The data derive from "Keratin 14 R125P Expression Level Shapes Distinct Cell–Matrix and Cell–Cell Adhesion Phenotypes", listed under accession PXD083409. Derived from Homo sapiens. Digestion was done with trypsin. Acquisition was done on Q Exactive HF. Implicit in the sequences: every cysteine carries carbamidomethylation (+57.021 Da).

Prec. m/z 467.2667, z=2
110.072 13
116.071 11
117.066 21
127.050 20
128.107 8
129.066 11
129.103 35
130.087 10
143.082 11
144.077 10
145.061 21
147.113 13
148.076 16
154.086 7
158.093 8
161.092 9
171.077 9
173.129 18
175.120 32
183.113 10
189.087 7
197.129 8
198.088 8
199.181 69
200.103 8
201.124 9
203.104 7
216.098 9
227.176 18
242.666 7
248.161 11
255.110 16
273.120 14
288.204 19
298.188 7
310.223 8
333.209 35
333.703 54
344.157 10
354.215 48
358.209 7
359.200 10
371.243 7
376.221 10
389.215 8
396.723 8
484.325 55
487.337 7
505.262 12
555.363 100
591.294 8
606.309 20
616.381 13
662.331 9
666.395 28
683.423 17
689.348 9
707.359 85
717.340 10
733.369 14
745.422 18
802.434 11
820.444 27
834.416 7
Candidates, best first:
  ILTTEQTK | 99%
Modified residues: none | Precursor mass error: +1.1 ppm | Backbone bonds with an ion: 7 of 7 | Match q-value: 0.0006 | Organism: Homo sapiens | Precursor neutral mass: 932.519 Da | Residues the ladder does not order: none
Identified fragments: y1 (147.113) | y2 (248.161) | y3 (376.221) | y4 (505.262) | y5 (606.309) | y6 (707.359) | y7 (820.444) | b2 (227.176) | y1-H2O (129.103) | y1-NH3 (130.087) | y3-H2O (358.209) | y6-H2O (689.348) | y7-H2O (802.434) | a2 (199.181)